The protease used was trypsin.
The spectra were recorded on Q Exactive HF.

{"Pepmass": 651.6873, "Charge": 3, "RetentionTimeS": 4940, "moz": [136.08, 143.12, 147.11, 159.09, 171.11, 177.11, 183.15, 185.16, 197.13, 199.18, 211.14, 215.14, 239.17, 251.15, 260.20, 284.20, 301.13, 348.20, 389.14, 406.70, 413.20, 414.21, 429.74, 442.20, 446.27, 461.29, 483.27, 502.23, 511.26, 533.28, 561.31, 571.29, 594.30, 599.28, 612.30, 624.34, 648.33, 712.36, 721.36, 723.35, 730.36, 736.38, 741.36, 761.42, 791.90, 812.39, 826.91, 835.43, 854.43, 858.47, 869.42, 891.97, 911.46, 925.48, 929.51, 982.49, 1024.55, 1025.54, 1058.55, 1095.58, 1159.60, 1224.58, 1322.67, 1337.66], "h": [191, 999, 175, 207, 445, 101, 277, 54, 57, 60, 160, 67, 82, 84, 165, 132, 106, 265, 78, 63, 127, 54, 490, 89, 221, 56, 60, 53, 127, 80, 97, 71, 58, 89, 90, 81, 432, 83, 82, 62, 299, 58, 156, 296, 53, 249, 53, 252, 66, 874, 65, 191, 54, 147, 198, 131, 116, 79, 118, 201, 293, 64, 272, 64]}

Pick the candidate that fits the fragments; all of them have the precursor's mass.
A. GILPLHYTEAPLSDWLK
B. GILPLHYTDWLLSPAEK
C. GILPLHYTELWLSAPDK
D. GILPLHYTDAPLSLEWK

A - GILPLHYTEAPLSDWLK. Compare the matched b and y ions: 19 for A, 9 for B, 11 for C and 9 for D.

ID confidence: near certain
Identified fragments: {"Imm-Y": 136.08, "a2": 143.12, "y1": 147.11, "Imm-W": 159.09, "b2": 171.11, "internal LP-CO": 183.15, "internal LP": 211.14, "internal LH": 251.15, "y2": 260.20, "b3": 284.20, "internal HY": 301.13, "internal PLH": 348.20, "internal SDW": 389.14, "internal PLSD": 413.20, "internal LHY": 414.21, "y7++": 429.74, "y3": 446.27, "internal LPLH": 461.29, "internal LSDW": 502.23, "internal PLHY": 511.26, "y4": 561.31, "internal PLSDW": 599.28, "y5": 648.33, "internal PLSDWL": 712.36, "y12-H2O++": 721.36, "y12++": 730.36, "internal PLHYTE": 741.36, "y6": 761.42, "y14-NH3++": 826.91, "y14++": 835.43, "y7": 858.47, "y15++": 891.97, "y8": 929.51, "b9": 1024.55, "y9": 1058.55, "b10": 1095.58, "y10": 1159.60, "y11": 1322.67}